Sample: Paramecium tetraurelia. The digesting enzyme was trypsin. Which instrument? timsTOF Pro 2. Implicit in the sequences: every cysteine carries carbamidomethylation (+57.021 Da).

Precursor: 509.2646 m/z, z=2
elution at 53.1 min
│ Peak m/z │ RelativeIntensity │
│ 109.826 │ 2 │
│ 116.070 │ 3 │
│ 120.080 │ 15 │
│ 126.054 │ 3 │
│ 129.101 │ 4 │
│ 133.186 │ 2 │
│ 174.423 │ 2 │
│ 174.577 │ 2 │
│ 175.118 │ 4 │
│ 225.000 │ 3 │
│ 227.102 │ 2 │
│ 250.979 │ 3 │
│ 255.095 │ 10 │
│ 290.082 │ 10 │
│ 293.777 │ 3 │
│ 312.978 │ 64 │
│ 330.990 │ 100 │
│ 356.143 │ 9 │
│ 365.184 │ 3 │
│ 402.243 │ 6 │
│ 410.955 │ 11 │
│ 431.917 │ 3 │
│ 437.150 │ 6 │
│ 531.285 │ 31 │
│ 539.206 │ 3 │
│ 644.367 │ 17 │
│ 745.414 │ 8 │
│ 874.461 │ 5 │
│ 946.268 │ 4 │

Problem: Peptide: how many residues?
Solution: The peptide is 8 residues long.

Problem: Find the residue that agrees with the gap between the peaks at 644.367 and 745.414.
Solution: It works out to 101.047, which fits threonine (T) (residue mass 101.048).

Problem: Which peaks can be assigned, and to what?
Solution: 175.118 [y1 +R], 402.243 [y3 +NL], 531.285 [y4 +E], 644.367 [y5 +I], 745.414 [y6 +T], 874.461 [y7 +E], 255.095 [b2-H2O], 356.143 [b3-H2O], 116.070 [a1]

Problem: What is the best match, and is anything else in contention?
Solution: (+42.01)-TETIENLR (99%)